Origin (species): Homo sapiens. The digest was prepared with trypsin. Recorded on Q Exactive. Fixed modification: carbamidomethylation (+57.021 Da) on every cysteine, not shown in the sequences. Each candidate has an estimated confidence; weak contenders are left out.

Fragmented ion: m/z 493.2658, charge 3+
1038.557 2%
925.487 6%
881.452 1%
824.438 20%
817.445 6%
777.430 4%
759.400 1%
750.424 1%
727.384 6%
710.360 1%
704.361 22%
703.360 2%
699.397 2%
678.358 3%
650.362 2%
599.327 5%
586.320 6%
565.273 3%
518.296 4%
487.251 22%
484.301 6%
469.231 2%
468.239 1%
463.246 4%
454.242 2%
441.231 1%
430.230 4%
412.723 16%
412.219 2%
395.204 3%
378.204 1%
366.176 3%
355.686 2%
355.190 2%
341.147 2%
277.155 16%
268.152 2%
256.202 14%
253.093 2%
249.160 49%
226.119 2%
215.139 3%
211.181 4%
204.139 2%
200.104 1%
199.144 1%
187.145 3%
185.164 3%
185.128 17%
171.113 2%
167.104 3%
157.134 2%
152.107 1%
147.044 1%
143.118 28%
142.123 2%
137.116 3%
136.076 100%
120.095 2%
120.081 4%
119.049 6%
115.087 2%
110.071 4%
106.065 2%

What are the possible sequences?
- YLYLTPQDYK[Label:13C(6)15N(2)]R[Label:13C(6)15N(4)] | secure

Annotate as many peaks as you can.
m/z 185.128: y1
m/z 484.301: y3
m/z 599.327: y4
m/z 727.384: y5
m/z 824.438: y6
m/z 412.723: y6 2+
m/z 925.487: y7
m/z 463.246: y7 2+
m/z 277.155: b2
m/z 710.360: y5-NH3
m/z 355.190: y5-H2O 2+
m/z 355.686: y5-NH3 2+
m/z 454.242: y7-H2O 2+
m/z 249.160: a2
m/z 412.219: a3
m/z 187.145: LT-CO internal
m/z 215.139: LT internal
m/z 226.119: PQ internal
m/z 341.147: PQD internal
m/z 378.204: YLT internal
m/z 136.076: imm. Y